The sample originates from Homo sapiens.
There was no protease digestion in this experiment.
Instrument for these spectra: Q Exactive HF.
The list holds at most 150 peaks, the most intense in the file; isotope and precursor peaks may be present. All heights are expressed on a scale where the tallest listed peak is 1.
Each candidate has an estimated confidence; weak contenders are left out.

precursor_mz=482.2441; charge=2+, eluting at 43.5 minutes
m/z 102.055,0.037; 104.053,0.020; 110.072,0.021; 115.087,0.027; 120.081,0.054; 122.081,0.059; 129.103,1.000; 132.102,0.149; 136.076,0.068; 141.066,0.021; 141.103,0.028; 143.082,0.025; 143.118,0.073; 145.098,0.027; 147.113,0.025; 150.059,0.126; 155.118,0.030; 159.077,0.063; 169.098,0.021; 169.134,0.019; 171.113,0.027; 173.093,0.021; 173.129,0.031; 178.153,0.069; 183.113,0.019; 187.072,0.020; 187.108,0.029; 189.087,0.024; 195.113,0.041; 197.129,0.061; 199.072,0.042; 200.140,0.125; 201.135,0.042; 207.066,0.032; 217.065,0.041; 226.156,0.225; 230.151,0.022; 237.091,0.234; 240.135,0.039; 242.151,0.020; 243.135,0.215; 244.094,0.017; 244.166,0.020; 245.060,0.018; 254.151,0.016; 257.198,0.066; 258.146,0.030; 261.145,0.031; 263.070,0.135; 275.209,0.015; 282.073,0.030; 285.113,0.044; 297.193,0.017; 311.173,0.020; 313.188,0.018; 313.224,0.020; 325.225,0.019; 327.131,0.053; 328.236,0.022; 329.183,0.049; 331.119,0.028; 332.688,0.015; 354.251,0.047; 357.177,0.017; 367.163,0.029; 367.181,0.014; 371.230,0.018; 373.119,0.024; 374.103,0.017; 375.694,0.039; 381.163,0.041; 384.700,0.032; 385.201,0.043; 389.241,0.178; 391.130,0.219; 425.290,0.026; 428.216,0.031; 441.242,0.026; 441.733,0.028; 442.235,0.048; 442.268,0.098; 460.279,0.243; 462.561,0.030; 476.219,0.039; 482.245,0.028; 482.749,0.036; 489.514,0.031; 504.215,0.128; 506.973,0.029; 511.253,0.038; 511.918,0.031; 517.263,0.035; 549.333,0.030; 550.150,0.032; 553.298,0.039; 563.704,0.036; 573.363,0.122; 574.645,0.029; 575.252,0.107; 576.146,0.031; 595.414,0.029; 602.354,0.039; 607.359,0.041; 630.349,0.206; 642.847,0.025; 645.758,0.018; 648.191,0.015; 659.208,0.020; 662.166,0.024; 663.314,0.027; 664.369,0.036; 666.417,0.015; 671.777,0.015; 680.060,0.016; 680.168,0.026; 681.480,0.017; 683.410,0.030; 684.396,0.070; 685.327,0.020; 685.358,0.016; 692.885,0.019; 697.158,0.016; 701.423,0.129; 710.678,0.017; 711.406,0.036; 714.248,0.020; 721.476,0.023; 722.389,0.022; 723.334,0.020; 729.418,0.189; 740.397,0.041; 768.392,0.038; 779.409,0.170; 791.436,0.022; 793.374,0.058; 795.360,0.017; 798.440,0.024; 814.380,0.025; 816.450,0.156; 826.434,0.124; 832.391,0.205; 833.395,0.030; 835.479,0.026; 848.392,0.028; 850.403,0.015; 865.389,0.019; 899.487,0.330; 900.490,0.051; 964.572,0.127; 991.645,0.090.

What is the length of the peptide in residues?
A total of 8 residues.

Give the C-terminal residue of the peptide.
Residue: leucine or isoleucine (L/I).

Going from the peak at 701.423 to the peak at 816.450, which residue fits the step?
That is a gap of 115.027, so it matches aspartate (D) (residue mass 115.027).

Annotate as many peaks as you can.
102.055 immonium E, 104.053 immonium M, 132.102 y1, 199.072 b2-CH4SO, 243.135 y2-H2O, 245.060 b2-H2O, 261.145 y2, 263.070 b2, 311.173 int AKE-H2O, 313.188 int QLA, 313.224 int LAK, 327.131 b3-CH4SO, 329.183 int AKE, 357.177 int DQL, 371.230 y3-H2O, 373.119 b3-H2O, 374.103 b3-NH3, 389.241 y3, 391.130 b3, 428.216 int DQLA, 442.268 y4-H2O, 460.279 y4, 476.219 a4, 482.245 p^2, 504.215 b4, 511.253 b5-CH4SO, 573.363 y5, 575.252 b5, 683.410 y6-H2O, 684.396 y6-NH3, 701.423 y6, 768.392 b7-CH4SO, 798.440 y7-H2O, 814.380 b7-H2O, 816.450 y7, 832.391 b7, 833.395 b7+i

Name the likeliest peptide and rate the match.
M[Oxidation]DQLAKEL (high)
Probable co-eluting peptide: GEGDGRIYV, 2+, precursor 483.24. Ions: 187.072 b2, 244.094 b3, 607.359 y5, 685.327 b7, 722.389 y6, 779.409 y7, 848.392 b8